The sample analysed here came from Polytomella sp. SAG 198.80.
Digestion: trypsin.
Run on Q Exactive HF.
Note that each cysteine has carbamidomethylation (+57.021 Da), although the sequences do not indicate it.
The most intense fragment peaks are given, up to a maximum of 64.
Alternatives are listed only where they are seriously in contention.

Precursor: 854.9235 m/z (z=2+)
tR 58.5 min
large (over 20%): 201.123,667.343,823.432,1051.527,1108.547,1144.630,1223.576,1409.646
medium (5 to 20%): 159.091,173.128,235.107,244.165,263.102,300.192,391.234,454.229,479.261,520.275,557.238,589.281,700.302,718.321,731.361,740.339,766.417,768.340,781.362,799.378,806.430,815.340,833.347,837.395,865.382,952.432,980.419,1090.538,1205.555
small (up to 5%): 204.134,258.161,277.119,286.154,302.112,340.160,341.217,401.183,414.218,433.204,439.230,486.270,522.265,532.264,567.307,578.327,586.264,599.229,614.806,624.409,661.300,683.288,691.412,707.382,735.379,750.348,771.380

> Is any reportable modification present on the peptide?
Yes, it has deamidation on N5.

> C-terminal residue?
Lysine, i.e. K.

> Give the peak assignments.
* 244.165 = y2 +PK
* 391.234 = y3 +F
* 520.275 = y4 +E
* 667.343 = y5 +F
* 766.417 = y6 +V
* 823.432 = y7 +G
* 1051.527 = y9 +PM
* 1108.547 = y10 +G
* 1223.576 = y11 +N[Deamidated]
* 1409.646 = y12 +W
* 201.123 = b2 +TV
* 300.192 = b3 +V
* 486.270 = b4 +W
* 1090.538 = y10-H2O
* 1205.555 = y11-H2O
* 173.128 = a2
* 258.161 = internal-VW-CO
* 277.119 = internal-FE
* 286.154 = internal-VW
* 302.112 = internal-WN[Deamidated]
* 401.183 = internal-VWN[Deamidated]
* 661.300 = internal-PMGVFE
* 159.091 = imm(W)

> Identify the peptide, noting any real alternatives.
- TVVWN[Deamidated]GPMGVFEFPK | confident, 99%

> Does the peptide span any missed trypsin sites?
Count: 0.

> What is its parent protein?
Phosphoglycerate kinase (A6XGS1, Polytomella parva), residues 69 to 83.